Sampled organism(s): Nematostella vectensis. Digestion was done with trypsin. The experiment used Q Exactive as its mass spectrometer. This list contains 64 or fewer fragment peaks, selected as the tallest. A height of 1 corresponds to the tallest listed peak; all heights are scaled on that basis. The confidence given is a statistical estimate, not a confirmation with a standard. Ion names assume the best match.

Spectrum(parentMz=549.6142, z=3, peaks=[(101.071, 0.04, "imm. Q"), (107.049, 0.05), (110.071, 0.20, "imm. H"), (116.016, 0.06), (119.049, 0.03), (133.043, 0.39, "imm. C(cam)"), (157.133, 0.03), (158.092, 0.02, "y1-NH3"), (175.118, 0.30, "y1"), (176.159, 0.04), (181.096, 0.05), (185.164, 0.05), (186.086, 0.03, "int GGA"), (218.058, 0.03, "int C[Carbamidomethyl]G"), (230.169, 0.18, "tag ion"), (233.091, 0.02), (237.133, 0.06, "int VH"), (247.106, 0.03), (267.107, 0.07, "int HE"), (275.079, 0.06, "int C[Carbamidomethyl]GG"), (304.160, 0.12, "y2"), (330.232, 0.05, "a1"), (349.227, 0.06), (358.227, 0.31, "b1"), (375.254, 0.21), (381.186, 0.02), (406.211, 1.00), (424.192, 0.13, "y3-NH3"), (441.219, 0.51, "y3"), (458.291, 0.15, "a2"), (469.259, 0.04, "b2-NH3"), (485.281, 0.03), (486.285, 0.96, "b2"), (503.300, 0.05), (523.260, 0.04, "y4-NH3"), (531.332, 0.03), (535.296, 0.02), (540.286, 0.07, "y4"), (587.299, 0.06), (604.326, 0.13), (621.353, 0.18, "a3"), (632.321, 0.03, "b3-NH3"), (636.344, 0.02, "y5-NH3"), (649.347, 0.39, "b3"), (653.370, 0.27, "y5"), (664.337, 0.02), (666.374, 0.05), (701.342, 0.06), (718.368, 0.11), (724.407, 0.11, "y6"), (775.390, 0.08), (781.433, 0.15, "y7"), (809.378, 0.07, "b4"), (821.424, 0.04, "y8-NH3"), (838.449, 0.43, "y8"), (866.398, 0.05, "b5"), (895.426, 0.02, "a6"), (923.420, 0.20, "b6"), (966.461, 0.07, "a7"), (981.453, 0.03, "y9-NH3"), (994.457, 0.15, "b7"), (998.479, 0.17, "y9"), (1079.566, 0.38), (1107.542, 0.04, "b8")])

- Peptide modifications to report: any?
  Yes. Modification(s): a TMT 6/10/11-plex tag on the N-terminus and carbamidomethylation on C4.

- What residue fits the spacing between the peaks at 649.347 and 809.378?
  The match is cysteine (C) with carbamidomethylation: gap 160.031, residue mass 160.031.

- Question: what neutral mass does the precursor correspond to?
  The value is 1645.821 Da, the product of (m/z − 1.00728) and 3.

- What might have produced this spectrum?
  [TMT6plex]-QQYC[Carbamidomethyl]GGALVHER [confident]

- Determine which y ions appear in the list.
  y1, y2, y3, y4, y5, y6, y7, y8 and y9.

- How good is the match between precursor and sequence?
  Referenced to the computed m/z of 549.6139, the error is +0.6 ppm.

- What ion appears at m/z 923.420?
  The ion observed at m/z 923.420 is b6. It represents the first 6 residues (QQYCGG), charge 1+.